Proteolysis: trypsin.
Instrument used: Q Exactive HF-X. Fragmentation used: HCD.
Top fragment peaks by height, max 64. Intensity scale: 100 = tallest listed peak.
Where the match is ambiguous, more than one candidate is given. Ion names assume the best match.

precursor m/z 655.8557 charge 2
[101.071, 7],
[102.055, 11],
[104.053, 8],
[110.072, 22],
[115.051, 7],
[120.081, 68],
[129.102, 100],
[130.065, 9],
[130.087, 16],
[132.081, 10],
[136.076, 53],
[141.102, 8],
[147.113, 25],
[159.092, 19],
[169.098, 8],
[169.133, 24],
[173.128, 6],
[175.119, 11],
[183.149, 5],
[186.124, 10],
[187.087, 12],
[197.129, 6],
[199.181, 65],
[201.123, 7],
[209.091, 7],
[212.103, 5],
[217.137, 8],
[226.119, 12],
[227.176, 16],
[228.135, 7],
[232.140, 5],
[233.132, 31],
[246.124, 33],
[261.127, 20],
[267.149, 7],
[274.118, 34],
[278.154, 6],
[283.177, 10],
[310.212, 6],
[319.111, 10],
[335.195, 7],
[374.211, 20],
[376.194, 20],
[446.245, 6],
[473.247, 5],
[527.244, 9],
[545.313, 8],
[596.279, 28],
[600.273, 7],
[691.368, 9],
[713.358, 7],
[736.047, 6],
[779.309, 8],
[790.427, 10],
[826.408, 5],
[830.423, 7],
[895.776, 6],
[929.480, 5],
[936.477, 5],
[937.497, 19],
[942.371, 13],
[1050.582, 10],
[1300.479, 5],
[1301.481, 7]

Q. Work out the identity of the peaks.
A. {"y1": 147.113, "y3": 335.195, "y6": 691.368, "y7": 790.427, "y8": 937.497, "y9": 1050.582, "b2": 261.127, "b3": 374.211, "y1-H2O": 129.102, "y1-NH3": 130.087, "b2-CH4SO": 197.129, "b3-CH4SO": 310.212, "a2": 233.132, "imm(Q)": 101.071, "imm(E)": 102.055, "imm(M)": 104.053, "imm(F)": 120.081}

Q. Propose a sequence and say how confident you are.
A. M[Oxidation]LLFVEQVTSK - 99%

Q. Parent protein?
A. La ribonucleoprotein 4 (Larp4, A0A2R8W6Y5), residues 1 to 11.